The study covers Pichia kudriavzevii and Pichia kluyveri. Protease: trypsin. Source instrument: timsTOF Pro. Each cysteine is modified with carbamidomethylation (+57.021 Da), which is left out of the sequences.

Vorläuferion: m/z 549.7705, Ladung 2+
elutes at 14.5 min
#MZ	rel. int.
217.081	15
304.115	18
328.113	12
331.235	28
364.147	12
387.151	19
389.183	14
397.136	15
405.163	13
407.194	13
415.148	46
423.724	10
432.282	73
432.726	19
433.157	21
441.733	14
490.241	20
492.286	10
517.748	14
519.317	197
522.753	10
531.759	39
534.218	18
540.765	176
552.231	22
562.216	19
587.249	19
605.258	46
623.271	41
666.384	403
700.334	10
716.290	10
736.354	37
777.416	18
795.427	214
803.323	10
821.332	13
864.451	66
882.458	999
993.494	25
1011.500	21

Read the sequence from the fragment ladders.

The precursor ion (m/z 549.7705, charge 2+) has a neutral mass of 1097.526 Da.

Here is the y series, read from the C-terminus and starting from water plus a proton (19.018):
y? 331.235: +312.217 = a mass that would fit R + R
y? 432.282: +101.047 = T
y? 519.317: +87.035 = S
y? 666.384: +147.067 = F
y? 795.427: +129.043 = E
y? 882.458: +87.031 = S
y? 1011.500: +129.042 = E
Last y ion to whole peptide (MH+): 87.03 = S

b fragments, read from the N-terminus, starting with one proton (1.007):
b2 217.081: +216.074 = a gap (could be D + T, or E + S, in either order)
b3 304.115: +87.034 = S
b4 433.157: +129.042 = E

These steps get as far as SESEFST[312.217 Da], leaving the gaps open.

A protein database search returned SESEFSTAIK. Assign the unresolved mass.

312.217: AIK, 312.216 by calculation
Its calculated mass is 1097.524 Da, and the precursor gives 1097.526.

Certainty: very high, 99%
What each peak is:
y3+ 331.235
y4+ 432.282
y5+ 519.317
y6+ 666.384
y7+ 795.427
y8+ 882.458
y8++ 441.733
y9+ 1011.500
b2+ 217.081
b3+ 304.115
b4+ 433.157
y7-H2O+ 777.416
y8-H2O+ 864.451
y8-H2O++ 432.726
y9-H2O+ 993.494
b4-H2O+ 415.148
b5-H2O+ 562.216
b8-H2O+ 821.332
a4+ 405.163
prec-H2O++ 540.765
internal-FSTA 407.194